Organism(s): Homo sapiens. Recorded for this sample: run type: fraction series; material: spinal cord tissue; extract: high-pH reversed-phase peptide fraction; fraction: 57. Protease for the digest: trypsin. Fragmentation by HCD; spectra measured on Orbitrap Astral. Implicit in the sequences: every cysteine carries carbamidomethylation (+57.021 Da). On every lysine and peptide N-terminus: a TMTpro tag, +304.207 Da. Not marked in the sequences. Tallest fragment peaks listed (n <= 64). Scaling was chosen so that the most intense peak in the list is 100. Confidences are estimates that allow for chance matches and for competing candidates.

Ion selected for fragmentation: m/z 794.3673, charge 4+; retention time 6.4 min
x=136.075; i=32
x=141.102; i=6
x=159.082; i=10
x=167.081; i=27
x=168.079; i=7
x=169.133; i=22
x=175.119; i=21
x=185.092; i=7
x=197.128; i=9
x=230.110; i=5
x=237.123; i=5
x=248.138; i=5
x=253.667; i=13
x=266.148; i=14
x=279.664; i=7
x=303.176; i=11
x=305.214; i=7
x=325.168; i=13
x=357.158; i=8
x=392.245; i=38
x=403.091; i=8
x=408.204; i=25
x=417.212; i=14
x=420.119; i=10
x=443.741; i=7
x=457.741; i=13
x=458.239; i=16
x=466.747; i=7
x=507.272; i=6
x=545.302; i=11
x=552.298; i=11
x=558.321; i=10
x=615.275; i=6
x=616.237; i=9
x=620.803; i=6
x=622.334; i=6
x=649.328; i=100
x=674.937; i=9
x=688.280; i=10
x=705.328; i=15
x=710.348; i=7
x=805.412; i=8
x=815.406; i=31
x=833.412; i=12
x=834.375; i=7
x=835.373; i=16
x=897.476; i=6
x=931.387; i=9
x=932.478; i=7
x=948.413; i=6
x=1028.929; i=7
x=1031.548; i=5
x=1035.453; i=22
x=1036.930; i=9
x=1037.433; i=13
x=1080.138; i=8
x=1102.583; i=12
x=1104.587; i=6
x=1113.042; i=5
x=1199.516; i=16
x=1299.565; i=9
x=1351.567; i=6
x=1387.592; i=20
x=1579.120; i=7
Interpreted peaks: 175.119 = y1 +R, 303.176 = y2 +Q, 545.302 = y4 +EL, 705.328 = y5 +C, 834.375 = y6 +E, 948.413 = y7 +N, 1035.453 = y8 +S, 1299.565 = y10 +TY, 1036.930 = y18++, 392.245 = b1 +S, 649.328 = b3 +PC, 833.412 = b5 +PS, 932.478 = b6 +V, 1031.548 = b7 +V, 1102.583 = b8 +A, 931.387 = y7-NH3, 815.406 = b5-H2O, 805.412 = a5, 167.081 = internal PS-H2O, 169.133 = internal PV-CO, 185.092 = internal PS, 197.128 = internal PV, 357.158 = internal PVC, 420.119 = internal CGSD, 616.237 = internal PVCGSD, 136.075 = Imm-Y, 305.214 = cleaved tag, 1037.433 = y18++ isotope
First choice: SPCPSVVAPVCGSDASTYSNECELQR
ID confidence: 0.99
Mods: only the fixed ones; Chemical formula: C124[13C]7H209N35[15N]2O48S3; Mass error: +0.4 ppm; Share of listed intensity explained: 58%; Cleavages seen: 14 of 25; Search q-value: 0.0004; Organism: Homo sapiens; Measured neutral mass: 3173.440 Da